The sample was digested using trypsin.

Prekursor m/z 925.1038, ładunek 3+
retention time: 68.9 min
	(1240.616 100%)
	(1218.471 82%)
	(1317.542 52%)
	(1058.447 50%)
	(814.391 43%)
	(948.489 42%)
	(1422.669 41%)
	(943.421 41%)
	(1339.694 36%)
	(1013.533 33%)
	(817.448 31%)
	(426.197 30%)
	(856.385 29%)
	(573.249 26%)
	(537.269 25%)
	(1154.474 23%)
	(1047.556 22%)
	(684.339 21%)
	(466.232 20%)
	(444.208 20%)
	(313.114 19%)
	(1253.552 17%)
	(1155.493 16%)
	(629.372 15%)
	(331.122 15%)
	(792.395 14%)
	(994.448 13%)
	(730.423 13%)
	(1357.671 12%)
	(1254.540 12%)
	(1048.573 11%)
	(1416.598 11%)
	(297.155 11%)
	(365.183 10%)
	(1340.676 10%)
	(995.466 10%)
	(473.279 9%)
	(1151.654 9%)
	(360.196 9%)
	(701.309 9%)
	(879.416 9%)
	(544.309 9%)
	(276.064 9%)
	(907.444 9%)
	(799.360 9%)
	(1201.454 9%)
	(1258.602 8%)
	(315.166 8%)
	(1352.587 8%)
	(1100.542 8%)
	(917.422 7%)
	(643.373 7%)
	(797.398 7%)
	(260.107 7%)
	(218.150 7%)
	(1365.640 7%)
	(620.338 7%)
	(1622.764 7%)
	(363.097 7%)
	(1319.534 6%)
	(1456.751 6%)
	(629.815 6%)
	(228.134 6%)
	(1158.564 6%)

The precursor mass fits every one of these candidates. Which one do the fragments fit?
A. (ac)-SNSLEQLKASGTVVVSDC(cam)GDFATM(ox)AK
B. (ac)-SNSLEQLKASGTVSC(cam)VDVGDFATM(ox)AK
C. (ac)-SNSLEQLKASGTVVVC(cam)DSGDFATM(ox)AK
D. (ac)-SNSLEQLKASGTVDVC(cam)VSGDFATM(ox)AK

C
Matched fragment ions of the b and y series: 20 for A, 17 for B, 22 for C and 18 for D.

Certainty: 99%
Matched peaks:
y2+	218.150
VC(cam) internal	260.107
C(cam)D internal	276.064
NSL-H2O internal	297.155
b3-H2O+	313.114
NSL internal	315.166
b3+	331.122
C(cam)DS internal	363.097
y3+	365.183
b4-H2O+	426.197
b4+	444.208
y4+	466.232
y5+	537.269
b5+	573.249
y6-CH4SO+	620.338
b12++	629.815
y6+	684.339
b6+	701.309
y7+	799.360
b7+	814.391
y8+	856.385
y9-CH4SO+	879.416
b17-NH3++	907.444
y9+	943.421
y10-CH4SO+	994.448
b9+	1013.533
y10+	1058.447
b10+	1100.542
y11-CH4SO+	1154.474
y11-NH3+	1201.454
y11+	1218.471
b12-H2O+	1240.616
y12+	1317.542
b13-H2O+	1339.694
b13-NH3+	1340.676
b13+	1357.671
y13+	1416.598
b14+	1456.751
Likely co-fragmented peptide: MAQAADEC(cam)FGQSESTLVMSTGVIGQR (3+), giving y3+ 360.196, y4+ 473.279, y6+ 629.372, y7+ 730.423, y8+ 817.448, y9+ 948.489, y10+ 1047.556